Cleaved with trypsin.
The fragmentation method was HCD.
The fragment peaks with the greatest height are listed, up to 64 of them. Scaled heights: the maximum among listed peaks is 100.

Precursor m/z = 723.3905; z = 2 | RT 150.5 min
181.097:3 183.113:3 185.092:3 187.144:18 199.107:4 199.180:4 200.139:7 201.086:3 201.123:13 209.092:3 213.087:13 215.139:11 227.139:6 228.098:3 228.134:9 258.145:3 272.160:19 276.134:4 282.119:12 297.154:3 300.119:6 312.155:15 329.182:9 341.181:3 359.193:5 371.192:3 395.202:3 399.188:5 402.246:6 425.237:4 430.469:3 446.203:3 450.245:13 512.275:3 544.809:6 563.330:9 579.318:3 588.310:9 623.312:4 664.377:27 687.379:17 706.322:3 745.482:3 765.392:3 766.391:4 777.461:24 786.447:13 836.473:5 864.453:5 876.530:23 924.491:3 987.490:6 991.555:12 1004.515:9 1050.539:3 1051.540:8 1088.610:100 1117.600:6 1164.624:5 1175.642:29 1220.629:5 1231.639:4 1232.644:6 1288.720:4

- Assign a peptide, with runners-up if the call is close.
  TLNLW[Dioxidation]VVADNLR (0.90)

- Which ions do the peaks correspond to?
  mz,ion
402.246,y3
588.310,y5
687.379,y6
786.447,y7
1004.515,y8
1117.600,y9
1231.639,y10
215.139,b2
329.182,b3
987.490,y8-NH3
312.155,b3-NH3
425.237,b4-NH3
187.144,a2
446.203,int(NLW[Dioxidation])
1232.644,y10 M+1

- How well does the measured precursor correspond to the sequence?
  The m/z should be 723.3910 in theory, so the error is -0.7 ppm.

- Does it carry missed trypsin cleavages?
  None were missed.

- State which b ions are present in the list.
  b2 and b3.